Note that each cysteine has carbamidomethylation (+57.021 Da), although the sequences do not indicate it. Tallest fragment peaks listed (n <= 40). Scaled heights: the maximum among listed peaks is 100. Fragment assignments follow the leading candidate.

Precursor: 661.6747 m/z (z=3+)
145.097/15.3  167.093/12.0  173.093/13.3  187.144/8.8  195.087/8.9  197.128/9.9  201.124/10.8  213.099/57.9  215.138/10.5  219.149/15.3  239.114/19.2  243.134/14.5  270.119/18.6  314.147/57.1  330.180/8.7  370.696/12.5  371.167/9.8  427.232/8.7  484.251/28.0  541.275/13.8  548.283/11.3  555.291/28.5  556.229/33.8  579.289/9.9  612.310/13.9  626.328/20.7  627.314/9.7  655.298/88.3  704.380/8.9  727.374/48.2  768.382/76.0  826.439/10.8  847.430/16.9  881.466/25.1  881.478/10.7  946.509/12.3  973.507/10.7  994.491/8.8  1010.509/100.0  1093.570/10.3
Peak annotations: y_2 (213.099), y_3 (314.147), y_4 (427.232), y_5 (484.251), y_6 (555.291), y_7 (626.328), y_8 (727.374), y_9 (826.439), y_10 (973.507), b_4 (556.229), b_5 (655.298), b_6 (768.382), b_7 (881.466), b_8 (1010.509), b_9^2 (579.289), y_2-18 (195.087), y_16-18^2 (847.430), b_6-64 (704.380), b_8-64 (946.509), int. TA-28 (145.097), int. TA (173.093), int. IT-28 (187.144), int. IT-18 (197.128), int. VT (201.124), int. IT (215.138), int. TH (239.114), int. LE (243.134)
Best match: RDHM(ox)VLLEFVTAAGITHG
Match confidence: 95%
Modifications: oxidation on M4
Elemental formula: C87H139N25O26S
Monoisotopic mass: 1982.0044 Da
Precursor mass error: -1.1 ppm
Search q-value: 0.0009
From protein: Green fluorescent protein (GFP, P42212)
Cleavage: one end was not made by the enzyme

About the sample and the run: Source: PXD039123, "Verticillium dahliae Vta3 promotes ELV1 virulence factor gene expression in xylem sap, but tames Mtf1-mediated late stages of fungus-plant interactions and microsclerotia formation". The sample is from Verticillium dahliae JR2. Experimental condition: strain: JR2; material: mycelium; medium: potato dextrose medium; time: 5 days growth; extract: GFP-Trap pull-down eluate. Proteins were subjected to digestion with trypsin. Spectra from Q Exactive HF. These are deconvoluted peaks, so an ion of higher charge, the precursor included, can appear at its 1+ m/z.